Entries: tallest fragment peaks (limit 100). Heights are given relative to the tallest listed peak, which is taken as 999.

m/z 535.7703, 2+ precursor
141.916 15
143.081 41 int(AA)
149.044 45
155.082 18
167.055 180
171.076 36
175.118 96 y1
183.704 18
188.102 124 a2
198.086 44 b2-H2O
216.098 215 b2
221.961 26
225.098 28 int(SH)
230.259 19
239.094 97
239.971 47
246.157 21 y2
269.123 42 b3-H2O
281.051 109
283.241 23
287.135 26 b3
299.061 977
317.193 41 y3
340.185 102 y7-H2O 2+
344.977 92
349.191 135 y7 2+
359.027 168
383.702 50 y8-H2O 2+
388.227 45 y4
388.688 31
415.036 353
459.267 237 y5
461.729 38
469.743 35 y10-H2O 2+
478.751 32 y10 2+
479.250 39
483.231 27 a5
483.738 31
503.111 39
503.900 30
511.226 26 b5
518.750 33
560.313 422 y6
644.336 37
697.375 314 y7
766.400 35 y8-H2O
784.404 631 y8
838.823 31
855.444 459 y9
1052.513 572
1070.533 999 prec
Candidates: {"NTASHTAAAAR": "very high"}
Modifications: none; Precursor error: -0.4 ppm; Protein: Solute carrier family 12 member 7 (SLC12A7, Q9Y666); Position in protein: 957-967; Protein's organism: Homo sapiens; Neutral mass: 1069.526 Da

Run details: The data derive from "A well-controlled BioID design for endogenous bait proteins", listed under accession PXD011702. In terms of species, the sample is from Homo sapiens. The sample: strain: HCT116; material: cells; treatment: doxorubicin and biotin; dose: doxorubicin 1 µM; biotin 50 µM; time: 24 h; medium: McCoy's 5A with dialyzed FBS; extract: streptavidin enrichment of biotinylated proteins. Protease used: trypsin. MS instrument: Q Exactive. Fragment peaks have been charge-reduced to 1+ wherever their charge could be determined.